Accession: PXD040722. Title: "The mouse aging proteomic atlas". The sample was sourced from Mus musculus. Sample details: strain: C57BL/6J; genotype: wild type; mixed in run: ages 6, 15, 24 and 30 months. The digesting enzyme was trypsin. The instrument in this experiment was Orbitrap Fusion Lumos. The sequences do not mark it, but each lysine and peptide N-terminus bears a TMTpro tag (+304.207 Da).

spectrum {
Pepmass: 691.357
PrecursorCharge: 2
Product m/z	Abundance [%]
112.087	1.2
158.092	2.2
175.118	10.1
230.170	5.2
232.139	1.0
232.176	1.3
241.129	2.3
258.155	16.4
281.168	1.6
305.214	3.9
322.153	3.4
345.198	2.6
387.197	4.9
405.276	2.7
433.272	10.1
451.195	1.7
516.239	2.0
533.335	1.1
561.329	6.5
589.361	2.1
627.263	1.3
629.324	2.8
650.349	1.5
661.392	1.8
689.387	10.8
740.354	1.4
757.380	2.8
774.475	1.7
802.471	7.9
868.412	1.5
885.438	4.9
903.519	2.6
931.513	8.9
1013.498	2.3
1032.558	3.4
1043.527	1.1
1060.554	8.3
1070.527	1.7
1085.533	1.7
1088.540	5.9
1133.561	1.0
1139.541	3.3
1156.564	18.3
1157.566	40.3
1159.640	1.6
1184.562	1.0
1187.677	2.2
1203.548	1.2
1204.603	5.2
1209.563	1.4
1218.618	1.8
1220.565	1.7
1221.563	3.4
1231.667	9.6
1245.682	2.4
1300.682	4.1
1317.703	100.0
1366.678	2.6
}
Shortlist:
#1 QQQLEEM[Oxidation]R	99%
Mods: oxidation on M7
Share of listed intensity explained: 34%
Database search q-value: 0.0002
Stretches of unproven order: none
Matched peaks:
- 175.118: y1
- 322.153: y2
- 451.195: y3
- 433.272: b1
- 561.329: b2
- 689.387: b3
- 802.471: b4
- 931.513: b5
- 1060.554: b6
- 158.092: y1-NH3
- 258.155: y2-CH4SO
- 387.197: y3-CH4SO
- 516.239: y4-CH4SO
- 629.324: y5-CH4SO
- 757.380: y6-CH4SO
- 885.438: y7-CH4SO
- 1043.527: b6-NH3
- 405.276: a1
- 533.335: a2
- 661.392: a3
- 774.475: a4
- 903.519: a5
- 1032.558: a6
- 112.087: imm R-NH3
- 305.214: tag ion